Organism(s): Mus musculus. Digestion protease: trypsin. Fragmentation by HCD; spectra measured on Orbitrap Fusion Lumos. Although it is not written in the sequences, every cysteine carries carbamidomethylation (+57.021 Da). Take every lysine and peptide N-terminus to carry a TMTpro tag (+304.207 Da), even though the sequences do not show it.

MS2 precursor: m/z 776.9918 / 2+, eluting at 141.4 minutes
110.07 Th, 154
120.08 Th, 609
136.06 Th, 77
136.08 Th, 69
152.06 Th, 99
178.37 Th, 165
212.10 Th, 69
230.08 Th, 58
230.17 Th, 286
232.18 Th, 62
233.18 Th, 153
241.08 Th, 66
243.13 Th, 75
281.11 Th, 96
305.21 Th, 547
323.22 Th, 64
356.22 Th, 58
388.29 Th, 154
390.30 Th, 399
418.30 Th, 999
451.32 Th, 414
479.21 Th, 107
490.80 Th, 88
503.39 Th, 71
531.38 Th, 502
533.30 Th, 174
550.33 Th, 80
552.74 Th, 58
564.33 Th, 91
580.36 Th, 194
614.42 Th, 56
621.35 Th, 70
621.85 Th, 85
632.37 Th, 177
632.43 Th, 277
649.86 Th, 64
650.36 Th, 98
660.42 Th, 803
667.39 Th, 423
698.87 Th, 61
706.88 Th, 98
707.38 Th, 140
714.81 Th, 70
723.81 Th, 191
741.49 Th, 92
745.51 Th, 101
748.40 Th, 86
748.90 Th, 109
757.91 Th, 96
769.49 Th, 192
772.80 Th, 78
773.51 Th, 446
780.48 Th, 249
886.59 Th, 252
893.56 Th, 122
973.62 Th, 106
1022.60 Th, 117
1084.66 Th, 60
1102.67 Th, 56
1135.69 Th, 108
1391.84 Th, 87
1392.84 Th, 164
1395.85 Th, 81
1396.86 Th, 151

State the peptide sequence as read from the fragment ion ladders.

Precursor m/z = 776.9918, charge = 2+, neutral mass = 1551.969 Da.

From a start of water plus a proton (19.018), the y ions read from the C-terminal end:
y1 451.32: +432.30 = K(+304.21)
y2 580.36: +129.04 = E
y3 667.39: +87.03 = S
y4 780.48: +113.09 = L/I
y5 893.56: +113.08 = L/I
y6 1022.60: +129.04 = E
y7 1135.69: +113.09 = L/I
From the last y ion to the intact peptide (MH+): 417.29 = L/I with the terminal +304.21

Reading from the N-terminal end, the b series starts at a proton (1.007):
b1 418.30: +417.29 = L/I with the terminal +304.21
b2 531.38: +113.08 = L/I
b3 660.42: +129.04 = E
b4 773.51: +113.09 = L/I
b5 886.59: +113.08 = L/I
b6 973.62: +87.03 = S
b7 1102.67: +129.05 = E
From the end of the b ladder to the whole peptide (MH+, less water): 432.30 = K(+304.21)

Calculated mass 1551.973 Da; matched peptide LIEILSEK. The steps do not tell L from I, so the letters chosen there are not shown by the ladders.

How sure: 0.99
What each peak is: 451.32 (y1), 580.36 (y2), 667.39 (y3), 780.48 (y4), 893.56 (y5), 1022.60 (y6), 1135.69 (y7), 418.30 (b1), 531.38 (b2), 660.42 (b3), 773.51 (b4), 886.59 (b5), 973.62 (b6), 1102.67 (b7), 650.36 (y3-17), 1084.66 (b7-18), 390.30 (a1), 503.39 (a2), 632.43 (a3), 745.51 (a4), 243.13 (int IE), 356.22 (int IEI), 305.21 (tag ion)